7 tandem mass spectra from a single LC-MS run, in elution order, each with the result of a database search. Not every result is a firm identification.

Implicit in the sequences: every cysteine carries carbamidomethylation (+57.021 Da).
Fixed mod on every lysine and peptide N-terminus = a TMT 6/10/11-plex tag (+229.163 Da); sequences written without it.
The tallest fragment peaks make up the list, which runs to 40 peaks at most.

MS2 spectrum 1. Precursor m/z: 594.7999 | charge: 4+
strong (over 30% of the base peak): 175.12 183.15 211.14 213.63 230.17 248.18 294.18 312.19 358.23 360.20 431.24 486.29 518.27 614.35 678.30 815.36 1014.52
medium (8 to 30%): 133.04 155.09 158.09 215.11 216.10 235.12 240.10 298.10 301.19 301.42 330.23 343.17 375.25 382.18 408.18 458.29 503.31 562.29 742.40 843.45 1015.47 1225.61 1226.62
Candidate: QQQQTGNHPITVHCSAGAGR (99%)
Chemical formula: C94[13C]4H159N34[15N]O32S
Monoisotopic mass: 2375.1716 Da
Share of listed intensity explained: 84%
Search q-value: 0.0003
Measured neutral mass: 2375.170 Da
Fragment matches:
immonium C(cam) 133.04
y1-NH3 158.09
y1 175.12
int(PI-CO) 183.15
int(PI) 211.14
y2-NH3 215.11
int(SAG) 216.10
intact tag 230.17
int(HP) 235.12
int(PIT-H2O) 294.18
int(HC) 298.10
int(PIT) 312.19
a1 330.23
y4-NH3 343.17
b1 358.23
y4 360.20
y8^2 408.18
y5 431.24
a2 458.29
b2 486.29
y6 518.27
b3 614.35
y7 678.30
b4 742.40
y8 815.36
b5 843.45
b7 1014.52
y10 1015.47
y12 1225.61
y12 iso1 1226.62

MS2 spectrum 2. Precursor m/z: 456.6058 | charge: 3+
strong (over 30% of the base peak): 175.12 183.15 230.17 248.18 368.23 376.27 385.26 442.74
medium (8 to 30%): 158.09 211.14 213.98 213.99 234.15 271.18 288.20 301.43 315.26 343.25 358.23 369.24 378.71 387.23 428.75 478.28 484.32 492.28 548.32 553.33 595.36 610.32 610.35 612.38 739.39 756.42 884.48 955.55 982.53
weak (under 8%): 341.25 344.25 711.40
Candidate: RPSGEQVPIR (99%)
Chemical formula: C56[13C]4H103N18[15N]O17
Monoisotopic mass: 1366.7884 Da
Share of listed intensity explained: 66%
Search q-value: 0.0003
Measured neutral mass: 1366.796 Da
Fragment matches:
y1-NH3 158.09
y1 175.12
int(PI-CO) 183.15
int(PI) 211.14
intact tag 230.17
y4-NH3^2 234.15
y2-NH3 271.18
y2 288.20
y3-NH3 368.23
b5^2 378.71
y3 385.26
b6^2 442.74
y4 484.32
b7^2 492.28
b3-NH3 553.33
y5-NH3 595.36
b4-NH3 610.35
y5 612.38
b5-NH3 739.39
b5 756.42
b6 884.48
y9 982.53

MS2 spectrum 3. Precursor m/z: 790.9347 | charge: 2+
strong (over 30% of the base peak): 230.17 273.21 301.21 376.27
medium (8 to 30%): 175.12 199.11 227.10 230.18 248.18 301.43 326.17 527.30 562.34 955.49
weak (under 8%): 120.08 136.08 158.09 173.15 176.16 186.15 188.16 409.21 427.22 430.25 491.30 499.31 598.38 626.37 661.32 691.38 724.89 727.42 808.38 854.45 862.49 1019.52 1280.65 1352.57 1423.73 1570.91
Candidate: APEVTYEADK (99%)
Chemical formula: C65[13C]8H115N13[15N]2O23
Monoisotopic mass: 1579.8499 Da
Share of listed intensity explained: 75%
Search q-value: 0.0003
Measured neutral mass: 1579.855 Da
Fragment matches:
immonium Y 136.08
int(PE-CO) 199.11
int(PE) 227.10
intact tag 230.17
a1 273.21
b1 301.21
int(PEV) 326.17
y1 376.27
int(PEVT) 427.22
y2 491.30
a3 499.31
b3 527.30
y3 562.34
a4 598.38
b4 626.37
y4 691.38
b5 727.42
y5 854.45
y6 955.49
b7 1019.52
y9 1280.65

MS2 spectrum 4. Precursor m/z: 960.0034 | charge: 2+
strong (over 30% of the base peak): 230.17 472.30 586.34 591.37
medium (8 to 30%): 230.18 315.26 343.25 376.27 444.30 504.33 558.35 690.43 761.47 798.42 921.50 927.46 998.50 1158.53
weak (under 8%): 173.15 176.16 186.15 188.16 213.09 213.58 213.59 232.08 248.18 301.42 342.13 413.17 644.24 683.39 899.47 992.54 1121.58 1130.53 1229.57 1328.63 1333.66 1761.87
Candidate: LENPDEACAVSQK (99%)
Chemical formula: C75[13C]8H137N19[15N]2O28S
Monoisotopic mass: 1917.9872 Da
Share of listed intensity explained: 88%
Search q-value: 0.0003
Measured neutral mass: 1917.992 Da
Fragment matches:
int(PD) 213.09
intact tag 230.17
int(AC) 232.08
a1 315.26
int(PDE) 342.13
b1 343.25
y1 376.27
int(PDEA) 413.17
a2 444.30
b2 472.30
y2 504.33
a3 558.35
b3 586.34
y3 591.37
int(PDEACA) 644.24
b4 683.39
y4 690.43
y5 761.47
b5 798.42
a6 899.47
y6 921.50
b6 927.46
y7 992.54
b7 998.50
y8 1121.58
a8 1130.53
b8 1158.53
b9 1229.57
b10 1328.63
y10 1333.66

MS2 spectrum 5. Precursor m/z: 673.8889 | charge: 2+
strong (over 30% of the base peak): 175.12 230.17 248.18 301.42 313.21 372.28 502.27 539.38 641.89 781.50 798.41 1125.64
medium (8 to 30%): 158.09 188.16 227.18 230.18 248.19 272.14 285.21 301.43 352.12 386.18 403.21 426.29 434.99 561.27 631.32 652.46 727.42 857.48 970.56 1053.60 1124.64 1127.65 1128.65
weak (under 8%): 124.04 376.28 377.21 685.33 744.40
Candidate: M[Oxidation]ILLEVNNR (99%)
Chemical formula: C55[13C]4H104N15[15N]O17S
Monoisotopic mass: 1345.7591 Da
Share of listed intensity explained: 50%
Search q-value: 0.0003
Measured neutral mass: 1345.763 Da
Fragment matches:
y1-NH3 158.09
y1 175.12
intact tag 230.17
y2-NH3 272.14
b1 377.21
y3-NH3 386.18
y3 403.21
b2-CH4SO 426.29
y4 502.27
b3-CH4SO 539.38
y5 631.32
parent-CH4SO^2 641.89
b4-CH4SO 652.46
y6 744.40
b5-CH4SO 781.50
y7 857.48
y8 970.56

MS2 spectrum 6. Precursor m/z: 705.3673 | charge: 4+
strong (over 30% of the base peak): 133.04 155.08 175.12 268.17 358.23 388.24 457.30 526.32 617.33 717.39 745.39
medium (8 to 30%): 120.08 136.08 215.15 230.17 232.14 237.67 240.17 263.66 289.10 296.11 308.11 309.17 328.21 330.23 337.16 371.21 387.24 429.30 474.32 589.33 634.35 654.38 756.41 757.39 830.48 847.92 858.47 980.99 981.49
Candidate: QVCQLPGLFCYAQHIASIDGRR (90%)
Chemical formula: C120[13C]4H197N36[15N]O34S2
Monoisotopic mass: 2817.4370 Da
Share of listed intensity explained: 82%
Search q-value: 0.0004
Measured neutral mass: 2817.440 Da
Fragment matches:
immonium F 120.08
immonium C(cam) 133.04
immonium Y 136.08
int(PG) 155.08
y1 175.12
intact tag 230.17
int(LPG) 268.17
int(CQ) 289.10
int(FC) 308.11
a1 330.23
int(AQH) 337.16
b1 358.23
y3-NH3 371.21
y3 388.24
a2 429.30
b2 457.30
a3 589.33
b3 617.33
a4 717.39
b4 745.39
y7-H2O 756.41
y7-NH3 757.39
a5 830.48
b5 858.47
y17^2 980.99
y17^2 iso1 981.49

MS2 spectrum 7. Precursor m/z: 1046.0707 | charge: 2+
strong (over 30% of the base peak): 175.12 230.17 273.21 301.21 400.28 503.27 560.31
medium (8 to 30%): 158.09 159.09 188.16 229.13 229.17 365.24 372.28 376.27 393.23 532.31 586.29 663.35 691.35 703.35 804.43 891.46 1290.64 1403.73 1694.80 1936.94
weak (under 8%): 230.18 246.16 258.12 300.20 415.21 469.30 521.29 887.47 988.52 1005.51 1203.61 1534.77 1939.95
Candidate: YQTM[Oxidation]SILPMELYK (35%); YQTMSILPM[Oxidation]ELYK (20%); AVPAAKDEAESMSGLR with an M+1 precursor (10%)
Measured neutral mass: 2090.127 Da
Fragment matches under the best match:
intact tag 230.17
a1 365.24
y1 376.27
b1 393.23
b2-H2O 503.27
b2 521.29
b11-H2O 1534.77

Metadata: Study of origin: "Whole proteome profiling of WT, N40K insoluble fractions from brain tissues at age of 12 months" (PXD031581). The sample comes from Mus musculus. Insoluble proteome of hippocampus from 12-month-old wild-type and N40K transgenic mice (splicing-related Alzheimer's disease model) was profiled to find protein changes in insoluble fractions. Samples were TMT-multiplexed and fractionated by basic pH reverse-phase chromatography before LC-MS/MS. The peptides come from proteins digested with trypsin. Mass spectrometer: Q Exactive HF. Fragmentation method: HCD.